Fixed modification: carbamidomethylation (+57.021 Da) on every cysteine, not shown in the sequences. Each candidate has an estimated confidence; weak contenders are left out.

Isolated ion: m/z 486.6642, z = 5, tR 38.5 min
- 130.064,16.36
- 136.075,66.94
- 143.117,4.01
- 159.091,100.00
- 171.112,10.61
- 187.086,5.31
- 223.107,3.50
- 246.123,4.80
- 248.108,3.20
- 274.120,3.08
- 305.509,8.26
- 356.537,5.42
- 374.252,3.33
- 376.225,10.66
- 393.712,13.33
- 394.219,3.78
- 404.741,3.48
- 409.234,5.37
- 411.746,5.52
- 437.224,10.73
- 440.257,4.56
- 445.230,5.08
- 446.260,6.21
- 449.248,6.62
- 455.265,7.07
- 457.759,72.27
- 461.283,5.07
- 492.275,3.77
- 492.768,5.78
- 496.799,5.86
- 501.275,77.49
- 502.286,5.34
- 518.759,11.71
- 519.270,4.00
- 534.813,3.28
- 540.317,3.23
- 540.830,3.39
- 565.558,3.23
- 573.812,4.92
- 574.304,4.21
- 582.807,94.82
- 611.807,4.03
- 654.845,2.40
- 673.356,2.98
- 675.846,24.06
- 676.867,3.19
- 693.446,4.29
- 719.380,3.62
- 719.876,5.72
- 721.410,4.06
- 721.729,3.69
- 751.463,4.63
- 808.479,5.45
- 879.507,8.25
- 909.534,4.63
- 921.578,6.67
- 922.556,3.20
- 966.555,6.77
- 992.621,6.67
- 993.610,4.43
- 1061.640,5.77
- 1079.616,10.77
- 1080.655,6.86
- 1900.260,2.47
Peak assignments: {"y3+ +ARK": 374.252, "y7++": 409.234, "y8++ +P": 457.759, "y8+++": 305.509, "y9++ +S": 501.275, "y10++ +Y": 582.807, "y11++ +W": 675.846, "b2+ +LG": 171.112, "b9++": 461.283, "b10++ +A": 496.799, "b11+ +S": 1079.616, "b11++": 540.317, "y8-NH3++": 449.248, "y9-H2O++": 492.275, "y9-NH3++": 492.768, "a2+": 143.117, "int. SW-CO": 246.123, "int. SW": 274.120, "imm Y": 136.075, "imm W": 159.091}
Call: LGPGLRVLDASWYSPGTREARK
Reliability: high, 90%
Modifications: none
Mass error: -5.3 ppm
Bonds covered: 9 of 21
Source protein: Thiosulfate sulfurtransferase (TST, Q16762)
Protein's organism: Homo sapiens
Residues whose order the peaks leave open: L1-G2, P3-D9, G16-E19, A20-K22

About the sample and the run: In terms of species, the sample is from Homo sapiens. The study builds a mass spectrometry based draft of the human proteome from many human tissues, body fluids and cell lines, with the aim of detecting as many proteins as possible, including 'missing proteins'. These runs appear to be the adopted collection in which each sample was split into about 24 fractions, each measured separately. The digestion used trypsin. Fragmentation mode: HCD.